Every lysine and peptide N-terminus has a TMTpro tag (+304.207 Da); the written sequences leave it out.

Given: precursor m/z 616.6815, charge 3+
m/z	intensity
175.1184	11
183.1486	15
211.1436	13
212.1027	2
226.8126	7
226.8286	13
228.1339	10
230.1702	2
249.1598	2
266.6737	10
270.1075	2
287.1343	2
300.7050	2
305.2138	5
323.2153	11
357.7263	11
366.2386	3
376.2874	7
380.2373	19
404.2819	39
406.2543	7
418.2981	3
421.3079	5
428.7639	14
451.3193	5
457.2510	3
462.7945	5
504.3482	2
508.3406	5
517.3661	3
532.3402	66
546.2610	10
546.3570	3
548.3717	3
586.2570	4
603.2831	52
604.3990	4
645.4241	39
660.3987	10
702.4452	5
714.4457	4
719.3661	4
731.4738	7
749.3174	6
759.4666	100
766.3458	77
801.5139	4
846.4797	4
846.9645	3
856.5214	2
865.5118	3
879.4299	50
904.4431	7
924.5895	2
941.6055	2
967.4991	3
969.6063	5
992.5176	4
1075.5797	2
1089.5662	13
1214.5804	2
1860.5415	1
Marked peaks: 175.1184 is y1; 183.1486 is int(PL-CO); 211.1436 is int(PL); 212.1027 is int(NP); 228.1339 is int(LN); 287.1343 is y2-NH3; 305.2138 is whole tag; 376.2874 is a1; 404.2819 is b1; 504.3482 is a2; 532.3402 is b2; 546.2610 is y5; 586.2570 is y6-NH3; 603.2831 is y6; 645.4241 is b3; 731.4738 is a4; 749.3174 is y7-NH3; 759.4666 is b4; 766.3458 is y7; 856.5214 is b5; 879.4299 is y8; 941.6055 is a6; 969.6063 is b6; 992.5176 is y9; 1089.5662 is y10
Call: VQLNPLIYGGGQER
Assignment confidence: 99%
Modifications: only the fixed ones
Theoretical neutral mass: 1847.0226 Da
Mass error: +0.0 ppm
Matched intensity: 74%
Order not shown by the fragments: G10-E13

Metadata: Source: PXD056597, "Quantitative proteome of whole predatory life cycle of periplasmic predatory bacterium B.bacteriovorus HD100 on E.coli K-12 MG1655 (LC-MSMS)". Sample: Bdellovibrio bacteriovorus HD100. Experimental condition: strain: HD100 and K-12 MG1655; material: cell pellet; genotype: wild type; medium: Ca/HEPES buffer. The proteins underwent trypsin digestion. Source instrument: Orbitrap Fusion Lumos.